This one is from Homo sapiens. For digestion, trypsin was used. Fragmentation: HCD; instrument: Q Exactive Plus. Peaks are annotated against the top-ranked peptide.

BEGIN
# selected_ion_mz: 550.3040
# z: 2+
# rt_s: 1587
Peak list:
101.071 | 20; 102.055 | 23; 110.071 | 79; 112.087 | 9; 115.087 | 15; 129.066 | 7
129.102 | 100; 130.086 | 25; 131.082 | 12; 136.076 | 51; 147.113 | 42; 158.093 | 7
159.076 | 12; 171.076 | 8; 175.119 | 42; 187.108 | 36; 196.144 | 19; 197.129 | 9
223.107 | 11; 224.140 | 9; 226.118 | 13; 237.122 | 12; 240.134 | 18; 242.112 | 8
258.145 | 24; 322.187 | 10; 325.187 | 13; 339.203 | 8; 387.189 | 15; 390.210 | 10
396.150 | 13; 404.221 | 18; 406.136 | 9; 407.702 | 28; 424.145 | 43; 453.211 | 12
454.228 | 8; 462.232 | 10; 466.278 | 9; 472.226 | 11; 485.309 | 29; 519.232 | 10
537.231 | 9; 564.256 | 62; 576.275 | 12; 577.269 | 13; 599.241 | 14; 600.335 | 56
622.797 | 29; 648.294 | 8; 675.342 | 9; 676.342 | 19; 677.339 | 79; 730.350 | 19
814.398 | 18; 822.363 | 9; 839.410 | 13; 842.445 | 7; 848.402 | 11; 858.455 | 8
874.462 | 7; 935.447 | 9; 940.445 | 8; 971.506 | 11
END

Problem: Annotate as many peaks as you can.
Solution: 101.07: imm. Q, 102.06: imm. E, 129.10: y1-18, 130.09: y1-17, 147.11: y1, 240.13: b2-18, 258.15: b2, 387.19: b3, 404.22: y3, 600.34: y5, 971.51: y8

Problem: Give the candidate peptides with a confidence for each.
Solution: KEEIPVQEK
Certainty: 99%

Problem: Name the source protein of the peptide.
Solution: RAD51-associated protein 1 (RAD51AP1, Q96B01), residues 57 to 65.

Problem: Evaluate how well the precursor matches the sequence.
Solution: The calculated m/z equals 550.3033; accordingly, the error equals +1.2 ppm.

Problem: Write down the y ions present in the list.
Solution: y1, y3, y5 and y8.

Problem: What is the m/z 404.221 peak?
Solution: The identity of the m/z 404.221 peak is y3: the last 3 residues (QEK), charge 1+.